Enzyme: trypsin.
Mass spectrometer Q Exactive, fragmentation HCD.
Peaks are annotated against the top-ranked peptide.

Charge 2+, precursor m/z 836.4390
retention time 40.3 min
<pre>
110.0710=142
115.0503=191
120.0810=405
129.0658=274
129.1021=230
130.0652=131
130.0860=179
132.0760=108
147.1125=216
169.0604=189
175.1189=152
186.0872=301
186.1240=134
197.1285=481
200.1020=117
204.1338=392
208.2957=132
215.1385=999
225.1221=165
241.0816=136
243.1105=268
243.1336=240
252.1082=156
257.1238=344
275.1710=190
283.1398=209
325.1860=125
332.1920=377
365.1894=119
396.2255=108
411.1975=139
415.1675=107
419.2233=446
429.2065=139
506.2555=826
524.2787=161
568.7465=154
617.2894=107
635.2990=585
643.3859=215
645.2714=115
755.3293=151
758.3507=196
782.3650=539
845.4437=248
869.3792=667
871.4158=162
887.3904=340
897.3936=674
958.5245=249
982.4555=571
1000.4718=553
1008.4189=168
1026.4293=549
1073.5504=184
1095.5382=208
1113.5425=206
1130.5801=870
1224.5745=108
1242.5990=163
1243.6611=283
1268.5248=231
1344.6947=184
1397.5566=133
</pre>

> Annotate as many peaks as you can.
175.12 y1 +R, 643.39 y5, 845.44 y7 +SD, 958.52 y8 +L, 1073.55 y9 +D, 1130.58 y10 +G, 1243.66 y11 +I, 1344.69 y12 +T, 129.07 b2 +GA, 257.12 b3 +Q, 429.21 b5 +AT, 1113.54 y10-NH3, 411.20 b5-H2O, 524.28 b6-H2O

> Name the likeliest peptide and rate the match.
GAQATIGDLSDVQQIR
Posterior probability: 99%
Other contenders: nothing close